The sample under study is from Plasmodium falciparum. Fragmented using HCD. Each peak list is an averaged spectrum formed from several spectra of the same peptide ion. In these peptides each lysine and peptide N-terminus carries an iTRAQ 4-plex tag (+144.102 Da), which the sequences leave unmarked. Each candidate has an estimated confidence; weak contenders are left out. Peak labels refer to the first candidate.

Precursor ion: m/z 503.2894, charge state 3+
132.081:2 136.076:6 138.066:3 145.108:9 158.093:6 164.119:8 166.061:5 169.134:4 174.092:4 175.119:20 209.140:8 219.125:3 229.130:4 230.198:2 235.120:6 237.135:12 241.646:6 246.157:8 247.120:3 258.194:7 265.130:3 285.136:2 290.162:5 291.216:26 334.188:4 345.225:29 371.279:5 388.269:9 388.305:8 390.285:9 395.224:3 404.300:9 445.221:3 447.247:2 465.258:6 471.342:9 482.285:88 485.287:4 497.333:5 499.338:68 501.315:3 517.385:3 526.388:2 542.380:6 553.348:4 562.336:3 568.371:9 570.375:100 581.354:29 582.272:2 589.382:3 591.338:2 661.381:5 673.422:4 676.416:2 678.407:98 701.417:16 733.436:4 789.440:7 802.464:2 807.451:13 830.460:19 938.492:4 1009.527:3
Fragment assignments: 175.119: y1 +R; 246.157: y2 +A; 345.225: y3 +V; 482.285: y4 +H; 241.646: y4^2+; 581.354: y5 +V; 678.407: y6 +P; 807.451: y7 +E; 938.492: y8 +M; 1009.527: y9 +A; 258.194: b1 +L; 371.279: b2 +L; 499.338: b3 +Q; 570.375: b4 +A; 701.417: b5 +M; 830.460: b6 +E; 158.093: y1-17; 229.130: y2-17; 465.258: y4-17; 661.381: y6-17; 789.440: y7-18; 395.224: y7-18^2+; 553.348: b4-17; 230.198: a1; 471.342: a3; 542.380: a4; 673.422: a5; 802.464: a6; 209.140: internal-VH-28; 237.135: internal-VH; 334.188: internal-PVH; 145.108: intact tag
Peptide matches:
- LLQAMEPVHVAR (confidence 99%)
Mods: only the fixed ones; Molecular formula: C64[13C]3H114N19[15N]O17S; Share of listed intensity explained: 79%; Residues the ladder does not order: none